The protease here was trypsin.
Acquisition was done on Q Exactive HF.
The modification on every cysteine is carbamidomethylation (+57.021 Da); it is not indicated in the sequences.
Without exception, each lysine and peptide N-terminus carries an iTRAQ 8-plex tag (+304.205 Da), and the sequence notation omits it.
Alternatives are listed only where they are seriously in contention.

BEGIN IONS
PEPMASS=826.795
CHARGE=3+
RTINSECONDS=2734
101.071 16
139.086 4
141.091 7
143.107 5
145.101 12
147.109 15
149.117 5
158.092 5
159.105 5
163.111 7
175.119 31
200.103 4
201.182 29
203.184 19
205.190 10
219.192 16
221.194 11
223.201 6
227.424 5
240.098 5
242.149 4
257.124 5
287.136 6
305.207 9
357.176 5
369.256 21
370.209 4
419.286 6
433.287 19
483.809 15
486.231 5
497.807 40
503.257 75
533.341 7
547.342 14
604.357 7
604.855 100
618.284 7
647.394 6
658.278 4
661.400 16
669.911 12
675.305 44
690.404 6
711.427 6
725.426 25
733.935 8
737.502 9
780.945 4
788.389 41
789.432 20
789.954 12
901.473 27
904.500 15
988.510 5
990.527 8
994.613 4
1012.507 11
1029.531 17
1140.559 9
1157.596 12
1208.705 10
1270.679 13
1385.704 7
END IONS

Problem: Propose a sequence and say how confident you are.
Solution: KQEVDLQQLIGDAQER
Confidence: 0.99

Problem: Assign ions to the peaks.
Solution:
y1	175.12
y4	503.26
y5	618.28
y6	675.31
y7	788.39
y8	901.47
y9	1029.53
y10	1157.60
y11	1270.68
y12	1385.70
b1	737.50
b1²⁺	369.26
b2²⁺	433.29
b3	994.61
b3²⁺	497.81
b4²⁺	547.34
b5	1208.71
b5²⁺	604.86
b6²⁺	661.40
b7²⁺	725.43
y1-NH3	158.09
y2-NH3	287.14
y4-NH3	486.23
y6-NH3	658.28
y9-NH3	1012.51
y10-NH3	1140.56
b8-NH3²⁺	780.95
int AQ	200.10
int LQ	242.15
int QQ	257.12
int QEV	357.18
int LQQ	370.21
imm. Q	101.07